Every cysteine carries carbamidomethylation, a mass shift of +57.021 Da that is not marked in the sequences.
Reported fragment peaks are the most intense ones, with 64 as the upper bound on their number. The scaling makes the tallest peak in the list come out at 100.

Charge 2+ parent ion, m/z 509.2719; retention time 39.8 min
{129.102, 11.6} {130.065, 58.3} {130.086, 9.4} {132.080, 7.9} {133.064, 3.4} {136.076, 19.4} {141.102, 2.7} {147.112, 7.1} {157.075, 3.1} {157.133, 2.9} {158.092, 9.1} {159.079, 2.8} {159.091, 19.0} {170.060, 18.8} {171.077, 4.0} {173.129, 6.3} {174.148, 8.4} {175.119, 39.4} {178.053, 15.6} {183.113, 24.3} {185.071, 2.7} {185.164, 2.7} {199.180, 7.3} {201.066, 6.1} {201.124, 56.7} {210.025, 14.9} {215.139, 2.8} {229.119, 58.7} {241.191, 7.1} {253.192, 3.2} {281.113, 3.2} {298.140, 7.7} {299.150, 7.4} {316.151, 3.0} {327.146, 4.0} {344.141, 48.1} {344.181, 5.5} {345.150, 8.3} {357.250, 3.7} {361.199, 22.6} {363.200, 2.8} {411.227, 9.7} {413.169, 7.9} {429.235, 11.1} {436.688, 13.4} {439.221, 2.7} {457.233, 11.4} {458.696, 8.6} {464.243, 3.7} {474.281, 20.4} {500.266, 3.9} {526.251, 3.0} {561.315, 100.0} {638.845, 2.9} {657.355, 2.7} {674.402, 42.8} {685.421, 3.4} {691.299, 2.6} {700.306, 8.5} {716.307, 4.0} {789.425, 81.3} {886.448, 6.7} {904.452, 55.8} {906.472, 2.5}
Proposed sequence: LDDLSIWR
P(correct): 99%
Other candidates: none in contention
Modified residues: none | Elemental formula: C46H72N12O14 | Matched intensity: 62% | Cleavages seen: 7 of 7
Fragment ions: 175.12 -> y(1), 361.20 -> y(2), 474.28 -> y(3), 561.32 -> y(4), 674.40 -> y(5), 789.43 -> y(6), 904.45 -> y(7), 229.12 -> b(2), 344.14 -> b(3), 457.23 -> b(4), 657.36 -> b(6), 158.09 -> y(1)-NH3, 886.45 -> y(7)-H2O, 439.22 -> b(4)-H2O, 526.25 -> b(5)-H2O, 201.12 -> a(2), 316.15 -> a(3), 429.24 -> a(4), 500.27 -> prec-H2O++, 159.09 -> immonium W

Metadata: This one is from Dictyostelium discoideum. Digestion of the proteins employed trypsin. Instrument: Q Exactive Plus, HCD.